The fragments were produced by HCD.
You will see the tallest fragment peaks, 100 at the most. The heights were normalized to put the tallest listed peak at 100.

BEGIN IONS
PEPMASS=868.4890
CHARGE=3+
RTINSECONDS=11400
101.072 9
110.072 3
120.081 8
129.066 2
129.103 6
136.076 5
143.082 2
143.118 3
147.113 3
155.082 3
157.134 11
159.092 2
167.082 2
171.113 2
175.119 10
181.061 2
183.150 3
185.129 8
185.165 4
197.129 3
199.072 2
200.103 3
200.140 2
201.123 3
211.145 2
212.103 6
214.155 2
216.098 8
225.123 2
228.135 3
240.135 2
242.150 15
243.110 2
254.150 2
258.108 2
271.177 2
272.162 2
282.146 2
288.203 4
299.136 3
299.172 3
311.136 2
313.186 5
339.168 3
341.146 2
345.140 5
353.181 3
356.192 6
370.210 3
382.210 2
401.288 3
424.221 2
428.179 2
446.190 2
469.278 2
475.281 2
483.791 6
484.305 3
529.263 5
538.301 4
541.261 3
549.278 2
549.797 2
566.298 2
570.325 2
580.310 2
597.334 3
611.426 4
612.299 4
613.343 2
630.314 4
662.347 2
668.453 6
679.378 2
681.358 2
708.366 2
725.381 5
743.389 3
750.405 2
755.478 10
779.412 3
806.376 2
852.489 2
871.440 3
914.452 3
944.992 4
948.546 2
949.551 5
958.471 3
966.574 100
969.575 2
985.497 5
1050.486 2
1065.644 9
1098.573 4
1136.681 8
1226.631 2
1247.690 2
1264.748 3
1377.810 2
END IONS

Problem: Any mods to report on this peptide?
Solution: No.

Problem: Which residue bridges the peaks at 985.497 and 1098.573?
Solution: Difference 113.076, in line with leucine or isoleucine (L/I) (residue mass 113.084).

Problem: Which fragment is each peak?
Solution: 175.119 y1 +R | 288.203 y2 +I | 401.288 y3 +I | 611.426 y5 +PI | 755.478 y7 +SG | 966.574 y9 +PN | 483.791 y9²⁺ | 1065.644 y10 +V | 1136.681 y11 +A | 1264.748 y12 +Q | 185.129 b2 +AI | 272.162 b3 +S | 529.263 b5 +QE | 630.314 b6 +T | 743.389 b7 +L | 985.497 b9 +QN | 1098.573 b10 +L | 1226.631 b11 +Q | 271.177 y2-NH3 | 852.489 y8-NH3 | 949.551 y9-NH3 | 475.281 y9-NH3²⁺ | 254.150 b3-H2O | 382.210 b4-H2O | 612.299 b6-H2O | 725.381 b7-H2O | 157.134 a2 | 143.118 int. AV-CO | 155.082 int. GP | 171.113 int. AV | 183.150 int. PI-CO | 197.129 int. VP | 200.103 int. QA | 200.140 int. NL-CO | 201.123 int. IS | 211.145 int. PI | 212.103 int. PN | 214.155 int. LQ-CO | 216.098 int. SQ | 228.135 int. NL | 242.150 int. LQ | 243.110 int. QN | 258.108 int. QE | 299.136 int. PNS | 299.172 int. QAV | 313.186 int. LQA | 345.140 int. SQE | 356.192 int. LQN | 370.210 int. QLQ | 446.190 int. SQET | 469.278 int. LQNL | 566.298 int. PNSGPI | 101.072 imm. Q

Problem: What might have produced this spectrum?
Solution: AISQETLQNLQLQAVPNSGPIIIR 99%

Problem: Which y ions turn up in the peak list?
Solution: y1, y2, y3, y5, y7, y9, y10, y11 and y12.

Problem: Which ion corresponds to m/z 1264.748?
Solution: m/z 1264.748, ion y12, the last 12 residues (QAVPNSGPIIIR), charge 1+.

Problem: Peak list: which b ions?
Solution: b2, b3, b5, b6, b7, b9, b10 and b11.

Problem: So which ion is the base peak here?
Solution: That peak, m/z 966.574, is y9: the last 9 residues (PNSGPIIIR), charge 1+.